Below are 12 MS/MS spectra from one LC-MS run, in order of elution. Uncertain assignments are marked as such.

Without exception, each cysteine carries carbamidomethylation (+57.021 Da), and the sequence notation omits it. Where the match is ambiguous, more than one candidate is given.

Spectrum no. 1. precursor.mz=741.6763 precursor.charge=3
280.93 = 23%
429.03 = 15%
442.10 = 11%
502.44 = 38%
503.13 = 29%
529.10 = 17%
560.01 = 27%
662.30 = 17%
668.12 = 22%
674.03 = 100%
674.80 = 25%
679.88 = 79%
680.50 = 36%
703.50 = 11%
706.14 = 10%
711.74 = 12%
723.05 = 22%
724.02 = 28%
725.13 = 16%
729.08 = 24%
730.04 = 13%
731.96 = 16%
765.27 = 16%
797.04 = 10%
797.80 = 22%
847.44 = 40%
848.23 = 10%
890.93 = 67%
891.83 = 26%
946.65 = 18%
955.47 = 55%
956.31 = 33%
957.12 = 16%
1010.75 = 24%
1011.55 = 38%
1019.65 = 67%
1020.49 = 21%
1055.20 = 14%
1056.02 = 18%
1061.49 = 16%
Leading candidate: LAQESTMDVEN(deam)DKQQLDEK at M+1 (prob. 0.80) / LAQESTMDVENDKQ(deam)QLDEK at M+1 (prob. 0.10)
Peak assignments for the leading candidate:
442.10	b4
502.44	y8(2+)
529.10	b5
560.01	y9(2+)
668.12	b12(2+)
674.03	y11(2+)
797.04	y13(2+)
847.44	y14(2+)
890.93	y15(2+)
946.65	y16-18(2+)
955.47	y16(2+)
1019.65	y17(2+)
1055.20	y18(2+)

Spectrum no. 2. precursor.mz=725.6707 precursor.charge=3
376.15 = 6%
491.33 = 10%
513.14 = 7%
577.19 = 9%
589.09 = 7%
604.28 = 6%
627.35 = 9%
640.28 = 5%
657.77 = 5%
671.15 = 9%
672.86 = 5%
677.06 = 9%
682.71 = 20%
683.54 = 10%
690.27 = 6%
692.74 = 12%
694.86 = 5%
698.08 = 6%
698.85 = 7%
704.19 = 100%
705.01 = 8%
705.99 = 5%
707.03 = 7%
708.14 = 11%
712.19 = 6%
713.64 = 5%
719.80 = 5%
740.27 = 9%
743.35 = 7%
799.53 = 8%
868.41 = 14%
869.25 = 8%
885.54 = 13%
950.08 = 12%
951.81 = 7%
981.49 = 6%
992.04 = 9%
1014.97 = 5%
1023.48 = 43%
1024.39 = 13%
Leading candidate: KM(ox)EGDLNEMEIQLNHSNR at M+1 (prob. 0.90)
Peak assignments:
376.15	y3
491.33	y8(2+)
513.14	y4
577.19	b5
627.35	y5
682.71	y17(3+)
690.27	b6
740.27	y6
799.53	y13(2+)
868.41	y7
869.25	y7+i
885.54	y15(2+)
950.08	y16(2+)
981.49	y8
1023.48	y17(2+)

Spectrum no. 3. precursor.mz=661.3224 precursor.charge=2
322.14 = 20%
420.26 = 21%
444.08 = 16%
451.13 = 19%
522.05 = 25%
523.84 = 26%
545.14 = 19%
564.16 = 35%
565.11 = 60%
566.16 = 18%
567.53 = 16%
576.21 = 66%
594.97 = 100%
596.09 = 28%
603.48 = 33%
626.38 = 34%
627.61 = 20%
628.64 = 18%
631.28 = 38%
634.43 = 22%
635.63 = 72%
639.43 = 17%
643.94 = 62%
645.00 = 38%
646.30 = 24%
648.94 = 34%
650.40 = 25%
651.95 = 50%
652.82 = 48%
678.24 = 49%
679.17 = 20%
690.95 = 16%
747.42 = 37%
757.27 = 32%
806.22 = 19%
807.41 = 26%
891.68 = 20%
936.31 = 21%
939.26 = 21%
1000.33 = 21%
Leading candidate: GLSQEQ(deam)LNEFR (prob. 0.90) / GLSQ(deam)EQLNEFR (prob. 0.05)
Peak assignments for the leading candidate:
322.14	y2
451.13	y3
565.11	y4
566.16	y4+i
576.21	y9(2+)
651.95	p-18(2+)
678.24	y5
679.17	y5+i
757.27	b7
807.41	y6
936.31	y7
1000.33	b9

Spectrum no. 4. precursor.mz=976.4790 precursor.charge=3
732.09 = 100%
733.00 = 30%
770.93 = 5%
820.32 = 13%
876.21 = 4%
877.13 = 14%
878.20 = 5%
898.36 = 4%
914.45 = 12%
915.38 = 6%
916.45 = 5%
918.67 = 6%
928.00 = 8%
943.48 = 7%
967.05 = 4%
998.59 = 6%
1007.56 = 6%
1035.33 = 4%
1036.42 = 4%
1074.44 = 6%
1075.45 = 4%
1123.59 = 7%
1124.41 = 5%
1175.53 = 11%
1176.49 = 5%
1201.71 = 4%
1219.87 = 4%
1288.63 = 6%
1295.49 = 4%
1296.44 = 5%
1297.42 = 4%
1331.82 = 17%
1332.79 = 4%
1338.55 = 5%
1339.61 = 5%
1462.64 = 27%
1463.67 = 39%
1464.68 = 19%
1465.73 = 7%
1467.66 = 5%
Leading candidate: AGHPFMWN(deam)QHLGYVLTCPSNLGTGLR (prob. 0.30) / AGHPFMWNQ(deam)HLGYVLTCPSNLGTGLR (prob. 0.25)
Peak assignments for the leading candidate:
770.93	b13(2+)
820.32	b14(2+)
877.13	b15(2+)
914.45	y9
915.38	y9+i
1007.56	b17(2+)
1074.44	y10
1075.45	y10+i
1175.53	y11
1176.49	y11+i
1288.63	y12
1331.82	y23(2+)

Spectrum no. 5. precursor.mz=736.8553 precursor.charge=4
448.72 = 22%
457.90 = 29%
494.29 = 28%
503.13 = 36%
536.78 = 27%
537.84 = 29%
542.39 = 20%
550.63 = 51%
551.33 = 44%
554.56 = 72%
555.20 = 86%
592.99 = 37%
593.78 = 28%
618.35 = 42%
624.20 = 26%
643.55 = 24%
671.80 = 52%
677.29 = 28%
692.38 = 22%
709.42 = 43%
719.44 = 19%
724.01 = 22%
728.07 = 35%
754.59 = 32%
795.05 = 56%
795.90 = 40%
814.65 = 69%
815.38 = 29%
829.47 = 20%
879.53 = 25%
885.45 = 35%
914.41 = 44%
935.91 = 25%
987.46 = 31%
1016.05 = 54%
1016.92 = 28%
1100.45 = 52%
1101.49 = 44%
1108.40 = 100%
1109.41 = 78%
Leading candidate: AGHPFM(ox)WN(deam)EHLGYVLTCPSNLGTGLR (prob. 0.35) / AGHP(ox)FMWN(deam)EHLGYVLTCPSNLGTGLR (prob. 0.05) / AGHPFM(ox)WNEHLGYVLTCPSNLGTGLR at M+1 (prob. 0.05)
Peak assignments for the leading candidate:
457.90	y9(2+)
503.13	y5
537.84	y10(2+)
885.45	b15(2+)
914.41	y9
935.91	b16(2+)
1016.05	b17(2+)
1108.40	b19(2+)

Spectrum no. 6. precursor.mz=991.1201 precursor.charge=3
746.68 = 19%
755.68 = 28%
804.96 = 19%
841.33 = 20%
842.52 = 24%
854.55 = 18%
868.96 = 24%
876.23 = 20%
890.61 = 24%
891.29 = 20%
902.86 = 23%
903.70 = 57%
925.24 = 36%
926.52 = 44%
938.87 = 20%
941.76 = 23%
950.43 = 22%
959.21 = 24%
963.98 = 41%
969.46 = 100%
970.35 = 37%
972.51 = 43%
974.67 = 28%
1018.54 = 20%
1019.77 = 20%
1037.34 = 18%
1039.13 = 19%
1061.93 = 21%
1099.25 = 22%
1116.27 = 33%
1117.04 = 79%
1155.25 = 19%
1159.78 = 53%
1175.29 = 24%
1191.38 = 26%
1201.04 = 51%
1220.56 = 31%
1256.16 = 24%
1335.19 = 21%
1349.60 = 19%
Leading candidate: SFVQNYPVVSIEDPFDQ(deam)DDWGAWQK (prob. 0.30) / SFVQN(deam)YPVVSIEDPFDQDDWGAWQK (prob. 0.10) / SFVQNYPVVSIEDPFDQDDWGAWQ(deam)K (prob. 0.10) / SFVQ(deam)NYPVVSIEDPFDQDDWGAWQK (prob. 0.10)
Peak assignments for the leading candidate:
804.96	y13(2+)
890.61	y7
969.46	y16(2+)
1099.25	b19(2+)
1117.04	y19(2+)
1220.56	b21(2+)

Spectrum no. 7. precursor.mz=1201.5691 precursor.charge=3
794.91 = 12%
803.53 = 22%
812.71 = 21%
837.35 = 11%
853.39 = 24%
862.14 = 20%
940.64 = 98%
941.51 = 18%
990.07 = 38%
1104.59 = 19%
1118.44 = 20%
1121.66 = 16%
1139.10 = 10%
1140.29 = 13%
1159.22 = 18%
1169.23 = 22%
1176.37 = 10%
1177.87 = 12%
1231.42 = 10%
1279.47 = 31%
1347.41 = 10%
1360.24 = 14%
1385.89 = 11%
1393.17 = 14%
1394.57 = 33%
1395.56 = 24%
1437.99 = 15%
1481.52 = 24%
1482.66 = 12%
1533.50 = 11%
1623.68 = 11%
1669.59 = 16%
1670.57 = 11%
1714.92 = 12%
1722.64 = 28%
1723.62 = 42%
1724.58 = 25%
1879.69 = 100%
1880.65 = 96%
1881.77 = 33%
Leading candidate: EGREFDYVINDLTAVPISTSPEEDSTWDFLR at M+1 (prob. 0.35)
Peak assignments:
812.71	b14(2+)
837.35	y6
853.39	b15-17(2+) or b15-18(2+)
862.14	b15(2+)
940.64	y16(2+)
990.07	y17(2+)
1104.59	b20(2+)
1139.10	y29(3+)
1279.47	y10-18
1394.57	y11
1395.56	y11+i
1481.52	y12
1482.66	y12+i
1623.68	b14
1669.59	y14
1670.57	y14+i
1722.64	b15
1879.69	y16
1880.65	y16+i

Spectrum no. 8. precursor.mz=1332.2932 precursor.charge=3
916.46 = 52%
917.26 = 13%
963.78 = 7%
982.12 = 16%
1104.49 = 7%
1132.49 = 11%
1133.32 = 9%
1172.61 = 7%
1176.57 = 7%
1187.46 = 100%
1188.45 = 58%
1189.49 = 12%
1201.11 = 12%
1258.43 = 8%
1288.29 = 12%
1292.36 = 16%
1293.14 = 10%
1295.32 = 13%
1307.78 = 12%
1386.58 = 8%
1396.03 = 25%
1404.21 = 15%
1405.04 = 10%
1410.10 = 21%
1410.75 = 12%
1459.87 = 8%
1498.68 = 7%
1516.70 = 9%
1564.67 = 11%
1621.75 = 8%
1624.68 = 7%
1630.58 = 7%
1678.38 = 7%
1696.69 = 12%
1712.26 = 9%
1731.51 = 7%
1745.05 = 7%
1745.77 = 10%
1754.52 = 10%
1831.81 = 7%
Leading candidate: TLSAISSSTDPTSYDGFGPFMPGFETIPYNDLPALER at M+1 (prob. 0.75) / TLSAISSSTDPTSYDGFGPFMPGFETIPYN(deam)DLPALER (prob. 0.05)
Peak assignments for the leading candidate:
916.46	y16(2+)
982.12	y17(2+)
1104.49	y19(2+)
1132.49	y20(2+)
1187.46	y10
1188.45	y10+i
1288.29	b25-18(2+)
1292.36	y23(2+)
1404.21	b27(2+)
1498.68	a15
1516.70	y27(2+)
1564.67	y28-18(2+)
1624.68	y29(2+)
1745.05	b33-18(2+)
1831.81	y16

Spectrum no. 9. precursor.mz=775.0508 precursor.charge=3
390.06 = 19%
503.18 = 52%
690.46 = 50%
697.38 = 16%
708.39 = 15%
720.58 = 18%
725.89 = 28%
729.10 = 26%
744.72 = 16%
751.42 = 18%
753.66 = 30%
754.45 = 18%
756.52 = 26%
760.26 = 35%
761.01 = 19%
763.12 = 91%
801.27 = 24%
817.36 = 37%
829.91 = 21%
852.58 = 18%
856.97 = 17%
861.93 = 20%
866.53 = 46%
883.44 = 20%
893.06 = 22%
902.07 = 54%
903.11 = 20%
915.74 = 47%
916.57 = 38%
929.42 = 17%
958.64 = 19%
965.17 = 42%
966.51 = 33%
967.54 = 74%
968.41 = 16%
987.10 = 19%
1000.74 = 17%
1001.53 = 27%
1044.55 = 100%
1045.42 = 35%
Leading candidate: NEMDVMIKSSPADLVTVTDQK at M+2 (prob. 0.55) / EATWESVSMMLQLGGTVIGSAR (prob. 0.15)
Peak assignments for the leading candidate:
390.06	y3
744.72	y14(2+)
801.27	y15(2+)
866.53	b16(2+)
966.51	b18(2+)
1001.53	y9-17

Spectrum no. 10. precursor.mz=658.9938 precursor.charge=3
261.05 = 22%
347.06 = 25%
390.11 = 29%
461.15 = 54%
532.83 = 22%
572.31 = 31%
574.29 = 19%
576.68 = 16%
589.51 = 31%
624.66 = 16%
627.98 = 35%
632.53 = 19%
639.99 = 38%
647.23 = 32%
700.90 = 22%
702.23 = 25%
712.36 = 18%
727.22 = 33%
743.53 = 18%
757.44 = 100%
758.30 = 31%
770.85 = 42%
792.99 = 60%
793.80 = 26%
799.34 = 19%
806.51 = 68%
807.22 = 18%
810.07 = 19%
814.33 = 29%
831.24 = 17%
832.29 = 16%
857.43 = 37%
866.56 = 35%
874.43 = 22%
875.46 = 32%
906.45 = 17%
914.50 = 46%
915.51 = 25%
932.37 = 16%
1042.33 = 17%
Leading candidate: NLQ(deam)QEISDLTEQIAEGGK at M+1 (prob. 0.90)
Peak assignments:
261.05	y3
390.11	y4
461.15	y5
572.31	b10(2+)
574.29	y6
624.66	y12(2+)
627.98	b11-18(2+)
700.90	b12(2+)
702.23	y7
727.22	b6
757.44	b13(2+)
792.99	b14(2+)
814.33	b7
831.24	y8
857.43	b15(2+)
914.50	b17(2+)
932.37	y9
1042.33	b9

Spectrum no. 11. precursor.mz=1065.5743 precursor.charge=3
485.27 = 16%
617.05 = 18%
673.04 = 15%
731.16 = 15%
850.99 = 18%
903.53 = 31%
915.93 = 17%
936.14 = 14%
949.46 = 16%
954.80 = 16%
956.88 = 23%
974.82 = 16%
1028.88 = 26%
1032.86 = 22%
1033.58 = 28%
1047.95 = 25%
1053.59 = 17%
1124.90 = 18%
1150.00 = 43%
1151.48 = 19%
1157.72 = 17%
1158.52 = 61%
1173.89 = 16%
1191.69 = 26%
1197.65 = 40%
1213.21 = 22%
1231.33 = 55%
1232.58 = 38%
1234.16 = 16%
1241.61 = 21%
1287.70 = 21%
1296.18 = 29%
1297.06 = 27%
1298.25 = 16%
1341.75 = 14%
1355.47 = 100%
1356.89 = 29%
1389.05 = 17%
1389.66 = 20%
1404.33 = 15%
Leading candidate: not identified

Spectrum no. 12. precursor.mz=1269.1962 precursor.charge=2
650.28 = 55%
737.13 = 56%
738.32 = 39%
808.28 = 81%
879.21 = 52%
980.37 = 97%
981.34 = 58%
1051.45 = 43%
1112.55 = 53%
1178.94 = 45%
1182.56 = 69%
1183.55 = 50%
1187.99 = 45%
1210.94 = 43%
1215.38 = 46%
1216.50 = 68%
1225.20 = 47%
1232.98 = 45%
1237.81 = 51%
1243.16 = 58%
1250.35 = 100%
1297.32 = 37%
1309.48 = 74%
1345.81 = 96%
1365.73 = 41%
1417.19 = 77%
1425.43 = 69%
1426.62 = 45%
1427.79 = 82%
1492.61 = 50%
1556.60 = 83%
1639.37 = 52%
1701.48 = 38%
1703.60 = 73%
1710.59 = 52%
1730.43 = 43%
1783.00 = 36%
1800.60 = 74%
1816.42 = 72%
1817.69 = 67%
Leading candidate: unknown

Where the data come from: Proteins were subjected to digestion with trypsin. Acquired with CID fragmentation. Fragment tolerance: 0.5 m/z.